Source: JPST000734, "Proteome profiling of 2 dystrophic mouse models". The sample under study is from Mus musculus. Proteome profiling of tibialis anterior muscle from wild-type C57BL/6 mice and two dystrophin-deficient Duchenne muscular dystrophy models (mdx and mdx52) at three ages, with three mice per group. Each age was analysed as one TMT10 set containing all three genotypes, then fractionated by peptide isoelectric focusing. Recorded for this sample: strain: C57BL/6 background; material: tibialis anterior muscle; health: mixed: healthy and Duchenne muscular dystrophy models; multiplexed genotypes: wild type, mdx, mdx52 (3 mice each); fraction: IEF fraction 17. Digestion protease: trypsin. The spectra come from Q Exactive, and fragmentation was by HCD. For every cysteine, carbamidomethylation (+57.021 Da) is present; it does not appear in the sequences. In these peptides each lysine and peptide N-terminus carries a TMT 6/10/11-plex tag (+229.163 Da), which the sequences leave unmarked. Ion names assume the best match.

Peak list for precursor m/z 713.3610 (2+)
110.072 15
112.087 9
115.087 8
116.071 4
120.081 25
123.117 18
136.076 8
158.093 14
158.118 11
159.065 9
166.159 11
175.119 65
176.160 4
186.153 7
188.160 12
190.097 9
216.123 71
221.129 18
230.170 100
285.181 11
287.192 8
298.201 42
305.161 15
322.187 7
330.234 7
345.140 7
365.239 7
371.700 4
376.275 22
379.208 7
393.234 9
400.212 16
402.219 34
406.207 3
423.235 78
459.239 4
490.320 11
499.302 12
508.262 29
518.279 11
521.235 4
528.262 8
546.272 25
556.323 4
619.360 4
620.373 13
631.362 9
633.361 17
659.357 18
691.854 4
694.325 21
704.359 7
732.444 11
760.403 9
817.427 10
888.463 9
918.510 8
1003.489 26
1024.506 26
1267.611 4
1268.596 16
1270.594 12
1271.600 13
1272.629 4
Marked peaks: 175.119 -> y1 +R, 322.187 -> y2 +F, 423.235 -> y3 +T, 1024.506 -> y10, 287.192 -> b1 +G, 402.219 -> b2 +D, 459.239 -> b3 +G, 546.272 -> b4 +S, 659.357 -> b5 +L, 760.403 -> b6 +T, 817.427 -> b7 +G, 888.463 -> b8 +A, 1003.489 -> b9 +D, 158.093 -> y1-NH3, 305.161 -> y2-NH3, 406.207 -> y3-NH3, 521.235 -> y4-NH3, 528.262 -> b4-H2O, 518.279 -> a4, 631.362 -> a5, 704.359 -> prec-H2O^2, 345.140 -> internal TGAD, 112.087 -> Imm-R-NH3, 120.081 -> Imm-F, 230.170 -> cleaved tag
First choice: GDGSLTGADTFR, secure
Modifications: only the fixed ones | Precursor error: -1.7 ppm | Share of listed intensity explained: 51% | Bond coverage: 11 of 11 | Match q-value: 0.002 | Protein: ATP-dependent 6-phosphofructokinase, muscle type (Pfkm, P47857) | Residues: 118-129 | Organism: Mus musculus | Observed mass: 1424.707 Da | Specificity: one end was not made by the enzyme